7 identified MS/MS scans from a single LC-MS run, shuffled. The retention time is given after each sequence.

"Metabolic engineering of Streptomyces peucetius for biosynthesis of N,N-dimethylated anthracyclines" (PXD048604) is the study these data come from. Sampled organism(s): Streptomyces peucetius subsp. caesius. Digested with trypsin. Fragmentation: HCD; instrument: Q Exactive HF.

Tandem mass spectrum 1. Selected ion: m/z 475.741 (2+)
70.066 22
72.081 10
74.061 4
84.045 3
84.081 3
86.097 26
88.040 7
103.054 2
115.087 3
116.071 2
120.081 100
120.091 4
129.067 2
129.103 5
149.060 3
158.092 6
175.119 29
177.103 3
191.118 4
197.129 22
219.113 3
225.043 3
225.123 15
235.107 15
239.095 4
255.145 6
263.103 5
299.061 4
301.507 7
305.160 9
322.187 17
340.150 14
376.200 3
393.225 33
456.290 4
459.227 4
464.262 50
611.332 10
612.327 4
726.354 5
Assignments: y1 +R = 175.119; y2 +F = 322.187; y3 +A = 393.225; y4 +A = 464.262; y5 +F = 611.332; y6 +D = 726.354; b2 +(-17.03)-QL = 225.123; b3 +D = 340.150; y1-NH3 = 158.092; y2-NH3 = 305.160; y3-NH3 = 376.200; a1 = 84.045; a2 = 197.129; int FA-CO = 191.118; int FA = 219.113; int DF-CO = 235.107; int DF = 263.103; L/I immonium = 86.097; D immonium = 88.040; F immonium = 120.081
Peptide: (-17.03)-QLDFAAFR
Reliability: high, 99%
Other contenders: none
RT: 62.6 min

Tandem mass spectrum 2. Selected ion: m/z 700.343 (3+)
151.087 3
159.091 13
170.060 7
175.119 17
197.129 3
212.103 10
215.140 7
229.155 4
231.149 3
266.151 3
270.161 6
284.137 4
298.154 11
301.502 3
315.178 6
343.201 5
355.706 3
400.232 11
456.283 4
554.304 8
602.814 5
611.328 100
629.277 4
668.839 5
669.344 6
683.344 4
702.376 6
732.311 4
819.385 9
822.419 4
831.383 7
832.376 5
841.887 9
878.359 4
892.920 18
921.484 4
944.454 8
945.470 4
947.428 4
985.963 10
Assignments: y1 +R = 175.119; y5 = 554.304; y6²⁺ +R = 355.706; y10²⁺ = 611.328; y11²⁺ +D = 668.839; y14²⁺ +GED = 819.385; y15²⁺ +F = 892.920; y16²⁺ +W = 985.963; b2 +KW = 315.178; b7 = 878.359; y7-NH3 = 822.419; y8-NH3 = 921.484; y10-NH3²⁺ = 602.814; b2-NH3 = 298.154; int PN = 212.103; int PW = 284.137; W immonium = 159.091; y11²⁺ iso1 = 669.344
Peptide: KWFGEDDPWVERPNPAR
Reliability: high, 99%
Other contenders: none
RT: 43.8 min

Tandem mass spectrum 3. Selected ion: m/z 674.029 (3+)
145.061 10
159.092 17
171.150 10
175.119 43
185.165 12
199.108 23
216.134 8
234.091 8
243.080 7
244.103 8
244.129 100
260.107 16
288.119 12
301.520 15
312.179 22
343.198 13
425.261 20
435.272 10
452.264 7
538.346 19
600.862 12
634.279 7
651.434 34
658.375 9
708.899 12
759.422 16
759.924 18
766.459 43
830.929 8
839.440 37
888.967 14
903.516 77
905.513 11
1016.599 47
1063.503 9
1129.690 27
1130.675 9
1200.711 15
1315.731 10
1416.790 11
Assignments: y1 +R = 175.119; y2 +H = 312.179; y3 +L = 425.261; y4 +L = 538.346; y5 +L = 651.434; y6 +D = 766.459; y7 +H = 903.516; y7²⁺ = 452.264; y8 +L = 1016.599; y9 +L = 1129.690; y10 +A = 1200.711; y10²⁺ = 600.862; y11 +D = 1315.731; y11²⁺ = 658.375; y12 +T = 1416.790; y12²⁺ = 708.899; y13²⁺ +T = 759.422; y14²⁺ +C(+57.02) = 839.440; y15²⁺ +V = 888.967; b2 +SG = 145.061; b3 +V = 244.129; b4 +V = 343.198; y14-NH3²⁺ = 830.929; a3 = 216.134; int VC(+57.02) = 260.107; int TDA = 288.119; int ALLH = 435.272; y13²⁺ iso1 = 759.924
Peptide: SGVVC(+57.02)TTDALLHDLLLHR
Reliability: high, 99%
Other contenders: none
RT: 64.7 min

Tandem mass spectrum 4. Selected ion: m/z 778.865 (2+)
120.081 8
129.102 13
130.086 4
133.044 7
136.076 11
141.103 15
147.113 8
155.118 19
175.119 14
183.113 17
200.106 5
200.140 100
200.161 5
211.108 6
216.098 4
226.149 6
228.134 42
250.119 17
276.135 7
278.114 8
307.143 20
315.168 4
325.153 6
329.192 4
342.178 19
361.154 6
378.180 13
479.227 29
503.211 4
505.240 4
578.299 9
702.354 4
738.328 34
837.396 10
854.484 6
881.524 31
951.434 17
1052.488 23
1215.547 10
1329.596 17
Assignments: y1 +K = 147.113; y2 +C(+57.02) = 307.143; y3 +A = 378.180; y4 +T = 479.227; y5 +V = 578.299; y6 +C(+57.02) = 738.328; y7 +V = 837.396; y8 +N = 951.434; y9 +T = 1052.488; y10 +Y = 1215.547; y11 +N = 1329.596; b2 +NI = 228.134; b3 +N = 342.178; b4 +Y = 505.240; y1-H2O = 129.102; y1-NH3 = 130.086; y3-NH3 = 361.154; b2-NH3 = 211.108; b3-NH3 = 325.153; a2 = 200.140; int TN = 216.098; int NY-CO = 250.119; int NY = 278.114; int TNV = 315.168; C(cam) immonium = 133.044; Y immonium = 136.076
Peptide: NINYTNVC(+57.02)VTAC(+57.02)K
Reliability: high, 99%
Other contenders: none
RT: 34.9 min

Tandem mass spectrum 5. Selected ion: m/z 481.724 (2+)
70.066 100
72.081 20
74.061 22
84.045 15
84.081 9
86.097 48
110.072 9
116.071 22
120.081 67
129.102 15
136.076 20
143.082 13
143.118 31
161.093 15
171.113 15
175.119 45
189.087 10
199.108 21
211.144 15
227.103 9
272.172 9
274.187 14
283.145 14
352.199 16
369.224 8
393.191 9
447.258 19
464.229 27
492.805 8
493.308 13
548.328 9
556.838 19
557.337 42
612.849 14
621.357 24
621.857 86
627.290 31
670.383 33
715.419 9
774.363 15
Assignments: y1 +R = 175.119; y3 +MS = 393.191; y4 +A = 464.229; y5 +Y = 627.290; y6 +F = 774.363; b2 +ST = 189.087; a2 = 161.093; T immonium = 74.061; F immonium = 120.081; Y immonium = 136.076
Peptide: STFYAMSR
Reliability: high, 99%
Other contenders: none
RT: 32.1 min

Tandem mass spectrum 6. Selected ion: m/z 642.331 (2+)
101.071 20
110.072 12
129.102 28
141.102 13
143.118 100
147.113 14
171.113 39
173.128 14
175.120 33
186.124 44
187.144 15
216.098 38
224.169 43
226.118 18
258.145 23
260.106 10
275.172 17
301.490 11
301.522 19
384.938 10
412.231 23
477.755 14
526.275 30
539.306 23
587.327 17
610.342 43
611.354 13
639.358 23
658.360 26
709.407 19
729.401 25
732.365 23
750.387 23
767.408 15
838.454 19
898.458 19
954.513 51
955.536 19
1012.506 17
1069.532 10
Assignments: y1 +K = 147.113; y2 +Q = 275.172; y3 +H = 412.231; y4 +N = 526.275; y5 +L = 639.358; y7 +MQ = 898.458; y8 +N = 1012.506; b2 +GL = 171.113; y1-H2O = 129.102; y2-NH3 = 258.145; y6-NH3 = 750.387; a2 = 143.118; Q immonium = 101.071; H immonium = 110.072
Peptide: GLTNMQLNHQK
Reliability: high, 99%
Other contenders: none
RT: 25.9 min

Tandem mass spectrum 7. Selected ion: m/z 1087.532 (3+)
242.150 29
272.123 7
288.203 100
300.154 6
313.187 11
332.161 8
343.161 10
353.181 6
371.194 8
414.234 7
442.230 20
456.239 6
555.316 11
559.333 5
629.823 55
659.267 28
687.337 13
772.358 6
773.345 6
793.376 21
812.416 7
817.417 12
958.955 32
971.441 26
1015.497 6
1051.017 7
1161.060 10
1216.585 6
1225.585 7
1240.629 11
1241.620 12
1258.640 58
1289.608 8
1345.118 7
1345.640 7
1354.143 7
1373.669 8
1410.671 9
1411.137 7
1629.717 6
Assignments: y2 +IR = 288.203; y4 +RD = 559.333; y6 +EE = 817.417; y10 = 1258.640; y10²⁺ = 629.823; y11 +D = 1373.669; y11²⁺ = 687.337; y13²⁺ +PD = 793.376; y16²⁺ +PAY = 958.955; y17²⁺ +L = 1015.497; y18²⁺ +A = 1051.017; y20²⁺ +GY = 1161.060; y22²⁺ +EQ = 1289.608; b3 +AAV = 242.150; b4 +A = 313.187; b5 +E = 442.230; b6 +L = 555.316; b8 +QE = 812.416; y10-H2O = 1240.629; y10-NH3 = 1241.620; y23-NH3²⁺ = 1345.118; a5 = 414.234; int VAE = 300.154; int PAY = 332.161; int ELQ-H2O = 353.181; int ELQ = 371.194; int PAYPDD = 659.267
Peptide: AAVAELQEQGYALPAYPDDPKTDEERDIR
Reliability: high, 99%
Other contenders: none
RT: 44.0 min